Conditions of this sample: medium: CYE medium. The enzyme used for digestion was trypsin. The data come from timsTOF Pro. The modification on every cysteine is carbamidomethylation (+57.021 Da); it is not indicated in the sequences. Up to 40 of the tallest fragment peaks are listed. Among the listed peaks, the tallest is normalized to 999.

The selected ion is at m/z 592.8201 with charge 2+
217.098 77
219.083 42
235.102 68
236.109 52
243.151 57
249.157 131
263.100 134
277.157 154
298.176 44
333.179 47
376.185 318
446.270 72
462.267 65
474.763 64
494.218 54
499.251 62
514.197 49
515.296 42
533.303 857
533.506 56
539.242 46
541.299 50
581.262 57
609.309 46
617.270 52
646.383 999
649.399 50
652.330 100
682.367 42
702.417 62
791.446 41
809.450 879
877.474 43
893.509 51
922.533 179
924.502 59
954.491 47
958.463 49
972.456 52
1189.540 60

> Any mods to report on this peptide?
No modifications to list.

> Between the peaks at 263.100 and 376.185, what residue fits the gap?
Spacing 113.085 -> leucine or isoleucine (L/I), residue mass 113.084.

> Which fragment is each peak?
263.100: b2 | 376.185: b3 | 446.270: y4 | 515.296: y5-H2O | 533.303: y5 | 539.242: b4 | 646.383: y6 | 652.330: b5 | 791.446: y7-H2O | 809.450: y7 | 922.533: y8

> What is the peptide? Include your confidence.
  DFLYLSLTGR, 0.99

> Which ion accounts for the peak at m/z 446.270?
What appears at m/z 446.270 is y4, namely the last 4 residues (LTGR), charge 1+.